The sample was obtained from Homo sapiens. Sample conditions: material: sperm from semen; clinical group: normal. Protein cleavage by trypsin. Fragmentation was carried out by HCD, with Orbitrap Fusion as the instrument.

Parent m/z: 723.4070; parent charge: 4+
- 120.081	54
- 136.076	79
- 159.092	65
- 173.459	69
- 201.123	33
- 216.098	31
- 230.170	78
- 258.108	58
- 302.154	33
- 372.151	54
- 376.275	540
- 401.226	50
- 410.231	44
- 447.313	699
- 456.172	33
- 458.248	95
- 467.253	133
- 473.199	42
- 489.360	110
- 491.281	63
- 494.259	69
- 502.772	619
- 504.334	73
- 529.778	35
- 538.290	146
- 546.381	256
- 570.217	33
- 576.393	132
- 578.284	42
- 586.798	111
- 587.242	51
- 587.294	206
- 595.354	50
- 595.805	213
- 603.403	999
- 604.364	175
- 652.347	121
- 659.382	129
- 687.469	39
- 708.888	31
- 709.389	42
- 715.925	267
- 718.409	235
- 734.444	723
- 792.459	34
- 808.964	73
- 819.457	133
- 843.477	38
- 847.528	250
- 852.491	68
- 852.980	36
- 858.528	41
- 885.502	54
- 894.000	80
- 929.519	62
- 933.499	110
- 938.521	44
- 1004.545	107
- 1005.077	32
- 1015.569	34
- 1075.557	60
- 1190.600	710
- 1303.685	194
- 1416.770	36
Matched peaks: y1 at 376.275, y2 at 489.360, y3 at 576.393, y6 at 1015.569, b6++ at 595.354, b7++ at 659.382, b8++ at 715.925, b9++ at 808.964, b12++ at 938.521, b10-H2O++ at 843.477, b11-H2O++ at 894.000, b12-H2O++ at 929.519, imm(F) at 120.081, imm(Y) at 136.076, imm(W) at 159.092, tag ion at 230.170
Call: [TMT6plex]-NK[TMT6plex]VPYEQLWSTAYEFSIK[TMT6plex], probability 0.99
Modified residues: a TMT 6/10/11-plex tag on the N-terminus, a TMT 6/10/11-plex tag on K2 and a TMT 6/10/11-plex tag on K18
Calculated mass: 2889.5885 Da
Mass error: +3.6 ppm
Explained intensity: 20%
Protein's organism: Homo sapiens
Order not shown by the fragments: N1-E6, S10-A12, Y13-F15